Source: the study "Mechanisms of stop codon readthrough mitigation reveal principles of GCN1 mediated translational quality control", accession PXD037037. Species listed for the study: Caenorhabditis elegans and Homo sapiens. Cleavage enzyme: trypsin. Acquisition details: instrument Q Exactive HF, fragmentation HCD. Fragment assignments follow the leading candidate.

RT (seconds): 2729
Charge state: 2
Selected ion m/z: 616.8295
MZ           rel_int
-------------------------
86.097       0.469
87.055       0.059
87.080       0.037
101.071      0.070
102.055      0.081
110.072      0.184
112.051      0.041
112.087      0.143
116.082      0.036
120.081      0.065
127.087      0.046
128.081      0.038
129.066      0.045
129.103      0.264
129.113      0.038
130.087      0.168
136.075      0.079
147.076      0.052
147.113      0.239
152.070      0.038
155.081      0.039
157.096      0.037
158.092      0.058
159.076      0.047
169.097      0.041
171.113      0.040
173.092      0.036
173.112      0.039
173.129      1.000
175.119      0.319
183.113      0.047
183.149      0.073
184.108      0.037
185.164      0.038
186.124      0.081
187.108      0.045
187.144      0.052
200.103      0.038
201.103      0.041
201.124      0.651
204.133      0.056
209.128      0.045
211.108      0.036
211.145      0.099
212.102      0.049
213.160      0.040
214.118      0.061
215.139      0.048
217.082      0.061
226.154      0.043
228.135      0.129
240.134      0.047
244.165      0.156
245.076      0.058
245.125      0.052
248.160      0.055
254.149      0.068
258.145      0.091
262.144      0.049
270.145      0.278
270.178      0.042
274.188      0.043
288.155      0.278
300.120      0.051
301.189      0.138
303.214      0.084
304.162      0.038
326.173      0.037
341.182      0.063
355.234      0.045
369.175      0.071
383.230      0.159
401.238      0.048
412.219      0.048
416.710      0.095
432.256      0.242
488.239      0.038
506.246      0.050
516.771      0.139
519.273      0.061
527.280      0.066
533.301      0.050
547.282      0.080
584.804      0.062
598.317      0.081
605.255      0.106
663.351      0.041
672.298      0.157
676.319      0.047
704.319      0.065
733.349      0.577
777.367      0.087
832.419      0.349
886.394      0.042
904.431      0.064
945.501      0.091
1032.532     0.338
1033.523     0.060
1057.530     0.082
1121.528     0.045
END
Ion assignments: y1 +K 147.113 | y2 +R 303.214 | y3 +E 432.256 | y4 +D 547.282 | y5 +E 676.319 | y6 +G 733.349 | y7 +V 832.419 | y7(2+) 416.710 | y8 +L 945.501 | y9 +S 1032.532 | y9(2+) 516.771 | b2 +SI 201.124 | b3 +S 288.155 | b4 +L 401.238 | y1-18 129.103 | y1-17 130.087 | b2-18 183.113 | b3-18 270.145 | b4-18 383.230 | a2 173.129 | internal VG 157.096 | internal LV-28 185.164 | internal LV 213.160 | internal ED-28 217.082 | internal ED 245.076 | imm(L/I) 86.097 | imm(E) 102.055 | imm(R-17) 112.087 | imm(R) 129.113
Plausible peptides:
  SISLVGEDERK: 99%
Modified residues: none
Elemental formula: C51H89N15O20
Calculated mass: 1231.6408 Da
Matched intensity: 57%
Bonds covered: 9 of 10
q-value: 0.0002
Protein match: RNA helicase (ddx-27, Q95XM9)
Residues: 493-503
Protein's organism: Caenorhabditis elegans
Neutral mass: 1231.644 Da
Order not shown by the fragments: S1-I2